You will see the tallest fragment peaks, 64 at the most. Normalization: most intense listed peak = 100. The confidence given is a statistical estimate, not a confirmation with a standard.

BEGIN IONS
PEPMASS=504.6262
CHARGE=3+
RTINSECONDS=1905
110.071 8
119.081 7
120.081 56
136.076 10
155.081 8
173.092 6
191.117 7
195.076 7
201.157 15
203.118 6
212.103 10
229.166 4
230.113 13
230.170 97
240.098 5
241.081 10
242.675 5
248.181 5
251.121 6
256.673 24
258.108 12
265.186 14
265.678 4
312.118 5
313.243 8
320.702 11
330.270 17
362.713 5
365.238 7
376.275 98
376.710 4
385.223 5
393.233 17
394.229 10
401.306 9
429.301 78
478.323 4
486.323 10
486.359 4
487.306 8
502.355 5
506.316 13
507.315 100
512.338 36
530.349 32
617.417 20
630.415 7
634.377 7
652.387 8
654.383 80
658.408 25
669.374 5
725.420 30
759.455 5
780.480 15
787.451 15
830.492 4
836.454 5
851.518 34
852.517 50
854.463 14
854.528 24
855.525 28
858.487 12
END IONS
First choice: K(tmt)ATQEAFMK(tmt)
Estimated confidence: 95%
Not ruled out: nothing close
Calculated monoisotopic mass: 1510.8583 Da | Protein: Fructose-bisphosphate aldolase B (Aldob, Q91Y97) | Residues: 322-330
Marked peaks: y1 (376.28) | y2 (507.32) | y3 (654.38) | y4 (725.42) | y5 (854.46) | b2 (429.30) | b3 (530.35) | b3^2 (265.68) | b4 (658.41) | b5 (787.45) | b5^2 (394.23) | b6 (858.49) | y5-18 (836.45) | b3-18 (512.34) | b3-18^2 (256.67) | b4-18^2 (320.70) | b5-18^2 (385.22) | a1 (330.27) | a2 (401.31) | a3 (502.36) | a4 (630.42) | a5 (759.46) | a6 (830.49) | internal AT-18 (155.08) | internal AT (173.09) | internal TQ-18 (212.10) | internal TQ (230.11) | internal QE-18 (240.10) | internal QE (258.11) | imm(F) (120.08) | intact tag (230.17)

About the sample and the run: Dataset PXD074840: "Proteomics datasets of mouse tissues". Biological source: Mus musculus. Experimental condition: strain: C57BL/6N; sex: male and female mixed in TMT set. Protease for the digest: trypsin. Data were collected with HCD fragmentation on Orbitrap Exploris 240.